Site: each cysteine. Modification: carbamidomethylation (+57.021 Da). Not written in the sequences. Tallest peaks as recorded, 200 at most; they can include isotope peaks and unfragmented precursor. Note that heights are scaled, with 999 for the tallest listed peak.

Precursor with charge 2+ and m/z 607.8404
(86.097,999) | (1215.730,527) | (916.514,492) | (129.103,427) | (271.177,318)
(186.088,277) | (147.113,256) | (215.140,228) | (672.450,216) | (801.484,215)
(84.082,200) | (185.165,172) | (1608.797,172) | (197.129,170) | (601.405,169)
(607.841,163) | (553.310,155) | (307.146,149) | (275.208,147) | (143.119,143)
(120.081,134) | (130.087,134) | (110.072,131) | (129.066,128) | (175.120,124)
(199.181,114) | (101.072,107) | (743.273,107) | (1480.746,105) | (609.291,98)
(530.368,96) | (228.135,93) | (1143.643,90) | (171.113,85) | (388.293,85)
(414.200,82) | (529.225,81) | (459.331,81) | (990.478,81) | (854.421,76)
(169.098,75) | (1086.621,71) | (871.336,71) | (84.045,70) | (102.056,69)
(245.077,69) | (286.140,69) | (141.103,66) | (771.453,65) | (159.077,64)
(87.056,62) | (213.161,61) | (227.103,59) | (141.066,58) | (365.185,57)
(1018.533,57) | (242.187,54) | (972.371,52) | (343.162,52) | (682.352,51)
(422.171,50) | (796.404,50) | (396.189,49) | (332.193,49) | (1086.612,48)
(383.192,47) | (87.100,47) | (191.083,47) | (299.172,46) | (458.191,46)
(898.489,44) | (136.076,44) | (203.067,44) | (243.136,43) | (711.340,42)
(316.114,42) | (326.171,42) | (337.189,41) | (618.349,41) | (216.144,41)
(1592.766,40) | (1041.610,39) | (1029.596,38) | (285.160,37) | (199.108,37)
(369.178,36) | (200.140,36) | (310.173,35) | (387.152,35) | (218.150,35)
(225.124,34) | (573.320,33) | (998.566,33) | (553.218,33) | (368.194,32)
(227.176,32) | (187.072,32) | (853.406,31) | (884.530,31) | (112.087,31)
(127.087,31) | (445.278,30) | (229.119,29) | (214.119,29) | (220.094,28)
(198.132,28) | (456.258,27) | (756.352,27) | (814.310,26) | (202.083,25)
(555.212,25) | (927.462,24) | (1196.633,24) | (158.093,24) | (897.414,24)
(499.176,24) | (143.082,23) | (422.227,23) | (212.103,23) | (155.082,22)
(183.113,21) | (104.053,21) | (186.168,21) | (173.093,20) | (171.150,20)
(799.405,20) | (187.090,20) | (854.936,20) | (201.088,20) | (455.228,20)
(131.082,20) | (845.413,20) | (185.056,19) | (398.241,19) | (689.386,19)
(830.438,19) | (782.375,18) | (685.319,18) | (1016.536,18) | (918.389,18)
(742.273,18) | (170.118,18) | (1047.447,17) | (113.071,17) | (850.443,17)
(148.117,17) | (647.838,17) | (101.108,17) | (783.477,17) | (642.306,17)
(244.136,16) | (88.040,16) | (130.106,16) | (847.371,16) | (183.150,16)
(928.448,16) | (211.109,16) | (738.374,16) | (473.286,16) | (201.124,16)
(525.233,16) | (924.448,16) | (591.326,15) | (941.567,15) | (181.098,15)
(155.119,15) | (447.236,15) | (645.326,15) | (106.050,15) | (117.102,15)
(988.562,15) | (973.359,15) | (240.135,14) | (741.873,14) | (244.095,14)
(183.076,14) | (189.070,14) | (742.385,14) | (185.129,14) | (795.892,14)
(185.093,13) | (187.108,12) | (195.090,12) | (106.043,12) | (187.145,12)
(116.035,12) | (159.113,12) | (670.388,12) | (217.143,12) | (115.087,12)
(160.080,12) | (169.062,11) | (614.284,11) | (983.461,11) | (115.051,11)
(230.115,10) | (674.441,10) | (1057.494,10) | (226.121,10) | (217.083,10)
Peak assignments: y1 +K (147.113) | y2 +K (275.208) | y3 +L (388.293) | y4 +A (459.331) | y5 +A (530.368) | y6 +A (601.405) | y8 +EA (801.484) | y9 +D (916.514) | y10 +L (1029.596) | y11 +G (1086.612) | y12 +G (1143.643) | b2 +AG (129.066) | b3 +G (186.088) | b4 +L (299.172) | b5 +D (414.200) | b7 +EA (614.284) | b8 +A (685.319) | b9 +A (756.352) | y1-H2O (129.103) | y1-NH3 (130.087) | y8-H2O (783.477) | b5-H2O (396.189) | b6-H2O (525.233) | a2 (101.072) | a3 (158.093) | a4 (271.177) | p(2+) (607.841) | AAA internal (214.119) | GGL internal (228.135) | GLD internal (286.140) | DEA internal (316.114) | GGLD internal (343.162) | DEAA internal (387.152) | imm(E-H2O) (84.045) | imm(K-NH3) (84.082) | imm(L/I) (86.097) | imm(D) (88.040) | imm(K) (101.108) | imm(E) (102.056) | imm(L/I)+i (87.100) | y1-H2O+i (130.106) | y1+i (148.117) | b3+i (187.090)
Best hit: AGGLDEAAAALKK (prob. 0.99)
Monoisotopic mass: 1213.6667 Da
Matched intensity: 44%
Protein match: DUF5129 domain-containing protein (SRIMR7_04930, A0ABY3YVE8)
Protein positions: 45-57
Neutral mass: 1213.666 Da
Order not shown by the fragments: E6-A7

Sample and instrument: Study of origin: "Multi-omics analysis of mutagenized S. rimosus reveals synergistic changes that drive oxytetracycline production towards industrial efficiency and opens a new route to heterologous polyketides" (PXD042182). Sample origin: Streptomyces rimosus subsp. rimosus. Multi-omics comparison of wild-type Streptomyces rimosus with a classical-mutagenesis oxytetracycline hyperproducer, and a derivative in which the oxytetracycline cluster was deleted, grown in mannitol minimal medium. Label-free proteomes were taken during the oxytetracycline production phase (24 h) in biological triplicates. The runs here are MaxQuant peak-list partitions that each contain spectra from all samples. The sample: material: cells. The proteins were cleaved with trypsin. Instrument: Q Exactive HF. Multiply charged fragments may be listed at their singly charged m/z, since the data were charge-deconvoluted.